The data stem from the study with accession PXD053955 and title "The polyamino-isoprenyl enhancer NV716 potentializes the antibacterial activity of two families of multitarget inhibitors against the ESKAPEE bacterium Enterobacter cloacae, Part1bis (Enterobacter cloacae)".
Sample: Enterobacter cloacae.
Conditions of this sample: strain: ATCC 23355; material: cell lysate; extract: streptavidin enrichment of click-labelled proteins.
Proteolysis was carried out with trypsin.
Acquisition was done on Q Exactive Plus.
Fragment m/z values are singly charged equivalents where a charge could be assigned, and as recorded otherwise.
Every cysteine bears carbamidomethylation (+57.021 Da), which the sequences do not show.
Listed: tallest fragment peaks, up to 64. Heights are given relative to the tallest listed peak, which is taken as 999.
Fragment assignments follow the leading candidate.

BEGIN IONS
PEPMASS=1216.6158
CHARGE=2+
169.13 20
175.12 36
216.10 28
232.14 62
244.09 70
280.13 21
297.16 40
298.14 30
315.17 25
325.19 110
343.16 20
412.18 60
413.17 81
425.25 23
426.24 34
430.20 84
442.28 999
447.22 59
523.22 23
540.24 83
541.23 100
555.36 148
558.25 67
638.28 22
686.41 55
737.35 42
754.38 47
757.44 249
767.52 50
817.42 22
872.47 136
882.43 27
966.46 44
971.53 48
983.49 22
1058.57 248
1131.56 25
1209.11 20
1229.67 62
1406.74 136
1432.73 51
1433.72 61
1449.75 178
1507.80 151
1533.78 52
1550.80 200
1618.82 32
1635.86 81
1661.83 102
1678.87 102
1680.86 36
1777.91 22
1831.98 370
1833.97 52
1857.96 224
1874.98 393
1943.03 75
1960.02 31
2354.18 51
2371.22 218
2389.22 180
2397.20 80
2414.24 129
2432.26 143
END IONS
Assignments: 442.28 is y4 | 1874.98 is y17 | 757.44 is y7 | 1058.57 is y10 | 1857.96 is y17-NH3 | 1550.80 is y14 | 1449.75 is y13 | 555.36 is y5 | 872.47 is y8 | 325.19 is int QPV | 1678.87 is y15 | 1661.83 is y15-NH3 | 541.23 is b5-NH3 | 430.20 is b4 | 540.24 is b5-H2O | 413.17 is b4-NH3 | 244.09 is int DQ | 558.25 is b5 | 1229.67 is y11 | 232.14 is y2 | 412.18 is b4-H2O | 686.41 is y6 | 1533.78 is y14-NH3 | 1432.73 is y13-NH3 | 971.53 is y9 | 754.38 is b7 | 966.46 is b9-NH3 | 737.35 is b7-NH3 | 297.16 is b3-H2O | 175.12 is y1 | 426.24 is int PVQT | 298.14 is b3-NH3 | 216.10 is b2 | 882.43 is b8 | 315.17 is b3 | 425.25 is y4-NH3 | 1777.91 is y16 | 638.28 is b6-NH3 | 983.49 is b9 | 343.16 is int VDQ
Assignment: QSVDQPVQTGYK(carb)SVDAMIPIGR (fairly confident)
PTMs: carbamylation on K12; Intensity explained: 68%; Bond coverage: 18 of 21; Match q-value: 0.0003